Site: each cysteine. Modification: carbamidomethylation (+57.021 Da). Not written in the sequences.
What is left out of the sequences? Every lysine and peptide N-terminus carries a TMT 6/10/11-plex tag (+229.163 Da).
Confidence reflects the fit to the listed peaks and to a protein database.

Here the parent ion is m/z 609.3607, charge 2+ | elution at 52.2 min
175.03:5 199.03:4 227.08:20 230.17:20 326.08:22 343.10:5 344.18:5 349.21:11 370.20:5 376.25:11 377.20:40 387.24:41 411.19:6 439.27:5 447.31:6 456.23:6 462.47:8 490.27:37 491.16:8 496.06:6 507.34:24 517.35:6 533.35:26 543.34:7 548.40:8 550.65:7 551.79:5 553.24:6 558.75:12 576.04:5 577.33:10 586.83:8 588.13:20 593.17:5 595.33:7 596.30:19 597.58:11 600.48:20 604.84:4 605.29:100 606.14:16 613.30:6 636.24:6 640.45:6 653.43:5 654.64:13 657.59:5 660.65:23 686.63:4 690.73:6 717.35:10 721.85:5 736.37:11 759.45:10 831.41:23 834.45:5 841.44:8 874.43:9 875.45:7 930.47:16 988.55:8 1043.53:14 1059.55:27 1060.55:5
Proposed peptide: FIDPEVLR, secure
Mods: only the fixed ones
Mass error: +4.1 ppm
Bond coverage: 6 of 7
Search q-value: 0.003
Protein match: Uncharacterized tRNA/rRNA methyltransferase YfiF (yfiF, P0AGJ6)
Position in protein: 94-101
Taxon: Escherichia coli
Measured neutral mass: 1216.707 Da
Cleavage: one end was not made by the enzyme
Residues whose order the peaks leave open: P4-E5
Annotation: y1 (175.03), y3 (387.24), y5 (613.30), y7 (841.44), b1 (377.20), b2 (490.27), b3 (605.29), b5 (831.41), b6 (930.47), b7 (1043.53), y3-NH3 (370.20), y5-H2O (595.33), y5-NH3 (596.30), a1 (349.21), a3 (577.33), prec-H2O^2 (600.48), b2+i (491.16), b3+i (606.14)

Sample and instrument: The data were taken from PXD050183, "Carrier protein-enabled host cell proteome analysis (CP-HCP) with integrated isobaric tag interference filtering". The biological source of the sample is Escherichia coli. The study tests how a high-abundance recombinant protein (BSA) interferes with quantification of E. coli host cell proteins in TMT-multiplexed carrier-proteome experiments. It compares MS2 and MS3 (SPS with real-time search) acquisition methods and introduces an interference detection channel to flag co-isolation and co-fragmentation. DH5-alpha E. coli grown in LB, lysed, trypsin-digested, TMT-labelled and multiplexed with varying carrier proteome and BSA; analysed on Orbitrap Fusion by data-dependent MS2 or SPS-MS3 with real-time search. Proteolysis: trypsin. Precursors were fragmented using CID; instrument: Orbitrap Fusion. Fragment masses are of low resolution, good to about 0.5 m/z.